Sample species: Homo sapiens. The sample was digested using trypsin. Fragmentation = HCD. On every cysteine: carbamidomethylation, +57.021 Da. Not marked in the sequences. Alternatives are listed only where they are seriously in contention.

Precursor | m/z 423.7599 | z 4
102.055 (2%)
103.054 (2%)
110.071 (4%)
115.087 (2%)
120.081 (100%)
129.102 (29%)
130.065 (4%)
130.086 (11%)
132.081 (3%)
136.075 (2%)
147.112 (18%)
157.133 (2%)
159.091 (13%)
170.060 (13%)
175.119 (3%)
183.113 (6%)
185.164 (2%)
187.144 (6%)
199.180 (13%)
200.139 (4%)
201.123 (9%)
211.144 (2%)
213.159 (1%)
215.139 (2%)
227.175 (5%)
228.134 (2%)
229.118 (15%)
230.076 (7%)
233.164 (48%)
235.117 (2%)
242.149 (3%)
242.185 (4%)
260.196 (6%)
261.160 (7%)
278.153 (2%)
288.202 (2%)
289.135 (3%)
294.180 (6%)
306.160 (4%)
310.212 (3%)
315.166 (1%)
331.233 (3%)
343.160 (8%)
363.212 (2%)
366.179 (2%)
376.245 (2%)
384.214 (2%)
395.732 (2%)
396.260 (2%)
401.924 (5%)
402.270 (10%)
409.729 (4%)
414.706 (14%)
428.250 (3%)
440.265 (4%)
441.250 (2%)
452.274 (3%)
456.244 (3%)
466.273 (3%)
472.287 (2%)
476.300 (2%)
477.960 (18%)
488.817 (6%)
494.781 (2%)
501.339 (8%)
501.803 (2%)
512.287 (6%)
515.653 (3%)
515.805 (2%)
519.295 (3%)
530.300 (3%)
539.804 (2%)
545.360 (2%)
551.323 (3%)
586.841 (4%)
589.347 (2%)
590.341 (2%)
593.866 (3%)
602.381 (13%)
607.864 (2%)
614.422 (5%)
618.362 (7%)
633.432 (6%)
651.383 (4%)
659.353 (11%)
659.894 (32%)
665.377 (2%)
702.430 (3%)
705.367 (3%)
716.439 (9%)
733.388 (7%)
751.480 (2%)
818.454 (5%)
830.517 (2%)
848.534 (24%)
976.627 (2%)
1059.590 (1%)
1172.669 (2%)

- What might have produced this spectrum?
  FILDNLKPHLVAALK
Assignment confidence: confident, 99%

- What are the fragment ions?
  110.07: immonium H, 120.08: immonium F, 129.10: y1-H2O, 130.09: y1-NH3, 147.11: y1, 185.16: internal LV-CO, 199.18: internal IL-CO, 200.14: internal NL-CO, 201.12: internal LD-CO, 213.16: internal LV, 227.18: internal IL, 228.13: internal NL, 229.12: internal LD, 230.08: internal DN, 233.16: a2, 235.12: internal PH, 242.15: internal VAA, 242.19: y2-H2O, 260.20: y2, 261.16: b2, 331.23: y3, 343.16: internal LDN, 363.21: internal KPH, 376.25: y7²⁺, 401.92: y11³⁺, 402.27: y4, 440.27: y12³⁺, 456.24: internal ILDN, 476.30: internal LKPH, 477.96: y13³⁺, 488.82: y9²⁺, 501.34: y5, 515.65: y14³⁺, 539.80: b9²⁺, 545.36: y10²⁺, 589.35: internal PHLVAA, 593.87: y11-NH3²⁺, 602.38: y11²⁺, 614.42: y6, 651.38: y12-NH3²⁺, 659.89: y12²⁺, 716.44: y13²⁺, 751.48: y7, 848.53: y8, 976.63: y9